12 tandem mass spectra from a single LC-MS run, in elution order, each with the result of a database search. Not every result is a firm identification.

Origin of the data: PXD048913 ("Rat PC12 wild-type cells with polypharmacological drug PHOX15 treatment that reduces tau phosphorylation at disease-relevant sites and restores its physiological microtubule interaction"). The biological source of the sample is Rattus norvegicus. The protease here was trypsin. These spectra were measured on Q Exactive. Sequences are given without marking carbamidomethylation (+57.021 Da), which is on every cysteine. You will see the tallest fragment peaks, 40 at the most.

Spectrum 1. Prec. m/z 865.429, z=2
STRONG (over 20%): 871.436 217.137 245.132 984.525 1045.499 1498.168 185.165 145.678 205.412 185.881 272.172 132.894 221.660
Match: MLVEGSELQSGAQQPR - probable
Mods: none | Share of listed intensity explained: 54% | Cleavages seen: 4 of 15 | Protein: Thymidylate synthase (Tyms, P45352)
What each peak is:
ion	m/z
a2	217.137
b2	245.132
y2	272.172
y8	871.436
y9	984.525

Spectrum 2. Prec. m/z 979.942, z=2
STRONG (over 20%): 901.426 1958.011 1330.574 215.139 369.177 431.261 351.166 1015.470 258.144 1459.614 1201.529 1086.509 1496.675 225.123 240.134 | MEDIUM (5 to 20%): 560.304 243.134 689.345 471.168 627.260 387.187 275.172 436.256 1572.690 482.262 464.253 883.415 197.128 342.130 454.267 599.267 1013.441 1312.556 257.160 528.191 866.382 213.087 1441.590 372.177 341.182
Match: ELGSLEEDANPDEEGVQK - confident
Mods: none | Share of listed intensity explained: 72% | Cleavages seen: 12 of 17 | Protein: Protein canopy homolog 3 (Cnpy3, G3V828)
What each peak is:
ion	m/z
int. PD	213.087
a2	215.139
b2-H2O	225.123
b2	243.134
y2-H2O	257.160
y2-NH3	258.144
y2	275.172
int. PDE	342.130
b4-H2O	369.177
int. LEE	372.177
b4	387.187
y4	431.261
b5-H2O	482.262
int. PDEEG	528.191
y5	560.304
int. PDEEGV	627.260
y6	689.345
y8-H2O	883.415
y8	901.426
y9	1015.470
y10	1086.509
y11	1201.529
y12-H2O	1312.556
y12	1330.574
y13	1459.614
y14	1572.690

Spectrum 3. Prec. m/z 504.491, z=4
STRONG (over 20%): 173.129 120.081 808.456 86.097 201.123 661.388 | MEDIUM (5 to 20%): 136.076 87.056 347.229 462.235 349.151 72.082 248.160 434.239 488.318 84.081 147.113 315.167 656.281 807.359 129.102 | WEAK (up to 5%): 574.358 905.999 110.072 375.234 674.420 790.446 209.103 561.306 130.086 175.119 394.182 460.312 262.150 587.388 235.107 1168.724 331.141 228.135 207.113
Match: HFHPLFEYFDYESRK - possible; else VSFHMEYSCGTAAIRGTK - unlikely
What each peak is, assuming the first:
ion	m/z
imm K-NH3	84.081
imm L/I	86.097
imm H	110.072
imm F	120.081
y1-H2O	129.102
y1-NH3	130.086
imm Y	136.076
y1	147.113
Probable co-eluting peptide: AHNAFDPSSVLLSR, 3+, precursor 505.26. Ions: y1 175.119, b2 209.103, y2 262.150, y3 375.234, b4 394.182, y4 488.318, y5 587.388, b6 656.281, y6 674.420

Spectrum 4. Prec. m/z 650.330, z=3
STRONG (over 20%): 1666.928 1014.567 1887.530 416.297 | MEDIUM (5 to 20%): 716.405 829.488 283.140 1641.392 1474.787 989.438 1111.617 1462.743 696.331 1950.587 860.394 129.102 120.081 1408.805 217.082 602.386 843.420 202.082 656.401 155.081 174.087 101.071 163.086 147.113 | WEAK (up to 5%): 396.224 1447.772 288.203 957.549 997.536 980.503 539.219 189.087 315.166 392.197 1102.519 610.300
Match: TDISAPGVEVHGPEWNLK - possible
What each peak is:
ion	m/z
y1-H2O	129.102
y1	147.113
a2	189.087
b2	217.082
y7	843.420
y8	980.503

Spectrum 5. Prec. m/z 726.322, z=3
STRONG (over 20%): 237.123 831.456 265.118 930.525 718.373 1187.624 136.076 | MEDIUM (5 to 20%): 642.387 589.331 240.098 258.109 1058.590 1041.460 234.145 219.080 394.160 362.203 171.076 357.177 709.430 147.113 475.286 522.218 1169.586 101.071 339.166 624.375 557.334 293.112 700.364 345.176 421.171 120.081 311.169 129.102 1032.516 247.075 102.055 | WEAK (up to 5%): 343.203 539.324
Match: DMGDSVSEESNQALHVAMEK - possible
What each peak is:
ion	m/z
imm Q	101.071
imm E	102.055
y1-H2O	129.102
y1	147.113
a2	219.080
b2	247.075

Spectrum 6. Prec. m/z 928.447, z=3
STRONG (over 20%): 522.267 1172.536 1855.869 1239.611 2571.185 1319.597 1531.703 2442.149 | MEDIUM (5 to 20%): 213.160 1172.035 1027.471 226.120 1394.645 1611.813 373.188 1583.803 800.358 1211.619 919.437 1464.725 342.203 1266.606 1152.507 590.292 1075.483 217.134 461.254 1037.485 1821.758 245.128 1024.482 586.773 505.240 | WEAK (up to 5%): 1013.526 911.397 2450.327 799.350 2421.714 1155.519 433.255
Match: LVEVGTEREPEPQFPFQYDPSYR - probable
Mods: none | Share of listed intensity explained: 71% | Cleavages seen: 10 of 22 | Protein: G-protein coupled receptor-associated sorting protein 1 (Gprasp1, Q920R4)
What each peak is:
ion	m/z
b2	213.160
int. FP-CO	217.134
int. PQ	226.120
int. FP	245.128
b3	342.203
int. PQF	373.188
y4-NH3	505.240
y4	522.267
y9 2+	586.773
y6	800.358
y7-NH3	911.397
b9	1013.526
y8	1075.483
y9-NH3	1155.519
y19 2+	1172.035
y9	1172.536
a11	1211.619
b11	1239.611
y10	1319.597
b13	1464.725
a14	1583.803
b14	1611.813
y20	2442.149
y21	2571.185

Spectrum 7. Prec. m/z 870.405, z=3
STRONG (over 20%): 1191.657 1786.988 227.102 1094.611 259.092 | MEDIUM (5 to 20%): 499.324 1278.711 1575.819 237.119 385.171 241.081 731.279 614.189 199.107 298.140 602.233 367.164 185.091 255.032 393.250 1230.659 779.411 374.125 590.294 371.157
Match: EEEEDVSSEPEASPSADTTILFVK - probable
Mods: none | Share of listed intensity explained: 73% | Cleavages seen: 7 of 23 | Protein: Translocon-associated protein subunit alpha (Ssr1, Q7TPJ0)
What each peak is:
ion	m/z
int. SP	185.091
int. EP-CO	199.107
int. EP	227.102
b2-H2O	241.081
b2	259.092
int. PEA	298.140
int. PSAD	371.157
int. PEAS	385.171
y3	393.250
b5-H2O	614.189
b6	731.279
y15-H2O 2+	779.411
y10	1094.611
y11	1191.657
y12	1278.711
y15	1575.819

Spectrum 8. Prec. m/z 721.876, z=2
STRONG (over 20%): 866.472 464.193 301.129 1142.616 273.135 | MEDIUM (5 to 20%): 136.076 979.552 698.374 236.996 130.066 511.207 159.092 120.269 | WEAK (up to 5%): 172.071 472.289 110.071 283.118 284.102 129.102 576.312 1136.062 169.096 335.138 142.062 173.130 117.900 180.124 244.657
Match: NWYLPAPEISPR - probable
Mods: none | Share of listed intensity explained: 84% | Cleavages seen: 5 of 11 | Protein: Endoplasmic reticulum metallopeptidase 1 (Ermp1, Q6UPR8)
What each peak is:
ion	m/z
imm Y	136.076
imm W	159.092
int. PA	169.096
a2	273.135
b2-H2O	283.118
b2-NH3	284.102
b2	301.129
b3	464.193
y4	472.289
y6	698.374
y8	866.472
y9	979.552
y10	1142.616

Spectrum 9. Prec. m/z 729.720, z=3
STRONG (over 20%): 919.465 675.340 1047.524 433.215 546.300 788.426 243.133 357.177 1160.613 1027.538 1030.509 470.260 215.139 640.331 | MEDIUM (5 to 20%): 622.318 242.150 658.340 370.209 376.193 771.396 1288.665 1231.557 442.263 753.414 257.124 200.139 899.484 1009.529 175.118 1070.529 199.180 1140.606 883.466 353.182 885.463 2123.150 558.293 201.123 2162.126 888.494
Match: IENISTLQQLQMLELGSNR - confident
Mods: none | Share of listed intensity explained: 85% | Cleavages seen: 14 of 18
What each peak is:
ion	m/z
y1	175.118
int. IS	201.123
a2	215.139
int. LQ	242.150
b2	243.133
int. QQ	257.124
b3	357.177
int. LQQ	370.209
y3	376.193
y4	433.215
a4	442.263
b4	470.260
y5	546.300
b6-H2O	640.331
b6	658.340
y6	675.340
b7-H2O	753.414
y7-NH3	771.396
y7	788.426
b8	899.484
y8	919.465
b9-H2O	1009.529
b9	1027.538
y9	1047.524
y10	1160.613
y11	1288.665

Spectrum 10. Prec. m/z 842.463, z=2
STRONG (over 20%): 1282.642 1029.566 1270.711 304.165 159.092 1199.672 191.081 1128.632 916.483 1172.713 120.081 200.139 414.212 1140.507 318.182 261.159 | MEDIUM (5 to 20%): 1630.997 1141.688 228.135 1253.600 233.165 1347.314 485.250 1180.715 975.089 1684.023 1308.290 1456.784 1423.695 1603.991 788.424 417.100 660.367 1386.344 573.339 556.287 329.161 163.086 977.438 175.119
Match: NLWAAVLQQSGVLER - confident
Mods: none | Share of listed intensity explained: 51% | Cleavages seen: 11 of 14 | Protein: Peroxisomal acyl-coenzyme A oxidase 3 (Acox3, Q63448)
What each peak is:
ion	m/z
imm W	159.092
y1	175.119
a2	200.139
b2	228.135
y2	304.165
int. WAA	329.161
b3	414.212
b4	485.250
b5	556.287
y5	573.339
y6	660.367
y7	788.424
y8	916.483
y9	1029.566
y10	1128.632
y11	1199.672
y12	1270.711
y13	1456.784

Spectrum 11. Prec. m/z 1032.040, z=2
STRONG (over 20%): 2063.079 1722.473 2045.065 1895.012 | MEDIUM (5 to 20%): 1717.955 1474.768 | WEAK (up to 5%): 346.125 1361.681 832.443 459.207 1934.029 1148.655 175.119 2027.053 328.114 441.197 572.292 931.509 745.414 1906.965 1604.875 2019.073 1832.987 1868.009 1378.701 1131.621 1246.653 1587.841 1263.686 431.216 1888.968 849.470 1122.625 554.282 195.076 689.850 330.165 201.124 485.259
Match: ETDLLLDDSLVSLFGNRR - confident
Mods: none | Share of listed intensity explained: 68% | Cleavages seen: 10 of 17 | Protein: Peroxiredoxin-5, mitochondrial (Prdx5, Q9R063)
What each peak is:
ion	m/z
y1	175.119
b3-H2O	328.114
int. TDL	330.165
b3	346.125
a4	431.216
b4-H2O	441.197
b4	459.207
y4-NH3	485.259
b5-H2O	554.282
b5	572.292
y12 2+	689.850
y6-NH3	745.414
y7-NH3	832.443
y7	849.470
y8-NH3	931.509
y10-NH3	1131.621
y10	1148.655
y11-NH3	1246.653
y11	1263.686
y12-NH3	1361.681
y12	1378.701
y13-NH3	1474.768
y14-NH3	1587.841
y14	1604.875
y15	1717.955
y16	1832.987
b17	1888.968
y17	1934.029
parent	2063.079

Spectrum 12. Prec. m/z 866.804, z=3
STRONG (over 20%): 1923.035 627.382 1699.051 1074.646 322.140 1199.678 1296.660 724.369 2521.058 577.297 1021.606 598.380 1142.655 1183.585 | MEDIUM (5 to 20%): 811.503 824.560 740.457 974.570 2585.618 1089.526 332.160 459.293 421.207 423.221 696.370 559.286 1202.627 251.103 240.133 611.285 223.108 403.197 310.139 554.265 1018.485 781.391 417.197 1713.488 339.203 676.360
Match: SYAVVGVPPDIMGIGPAYAIPAALQK - probable
Mods: none | Share of listed intensity explained: 60% | Cleavages seen: 12 of 25
What each peak is:
ion	m/z
a2	223.108
int. PAA	240.133
b2	251.103
int. PPD	310.139
b3	322.140
int. PAY	332.160
int. IGPA	339.203
b4-H2O	403.197
b4	421.207
int. PPDI	423.221
y4	459.293
int. PPDIM	554.265
b6-H2O	559.286
b6	577.297
int. PPDIMG	611.285
y6	627.382
b7	676.360
y7	740.457
y8	811.503
y9	974.570
y11	1142.655
y12	1199.678
y19	1923.035